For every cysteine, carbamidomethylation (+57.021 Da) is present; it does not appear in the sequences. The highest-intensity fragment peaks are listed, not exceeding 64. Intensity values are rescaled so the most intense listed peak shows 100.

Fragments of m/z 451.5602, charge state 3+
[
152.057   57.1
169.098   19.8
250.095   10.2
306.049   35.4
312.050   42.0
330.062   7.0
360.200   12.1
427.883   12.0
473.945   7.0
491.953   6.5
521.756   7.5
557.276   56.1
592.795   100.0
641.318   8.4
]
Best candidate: APAAARPEGGDNAR
Estimated confidence: 0.90
Lower-ranked matches: none
Modifications: none | Calculated monoisotopic mass: 1351.6593 Da | Intensity explained: 57% | Bonds covered: 5 of 13 | Source protein: Translation initiation factor IF-2 (infB, Q5LWL4) | Location: 168-181 | Protein's organism: Ruegeria pomeroyi | Residues whose order the peaks leave open: A5-D11, N12-R14
Annotation:
- 360.200: y3
- 521.756: y10++
- 557.276: y11++
- 592.795: y12++
- 641.318: y13++
- 427.883: y13+++
- 169.098: b2

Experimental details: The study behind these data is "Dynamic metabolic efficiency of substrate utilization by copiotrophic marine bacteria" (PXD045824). Species listed for the study: Alteromonas macleodii and Ruegeria pomeroyi DSS-3. Recorded for this sample: strain: DSS-3; material: cells; medium: glucose + acetate. The protease here was trypsin. Tandem mass spectra were obtained on Orbitrap Fusion.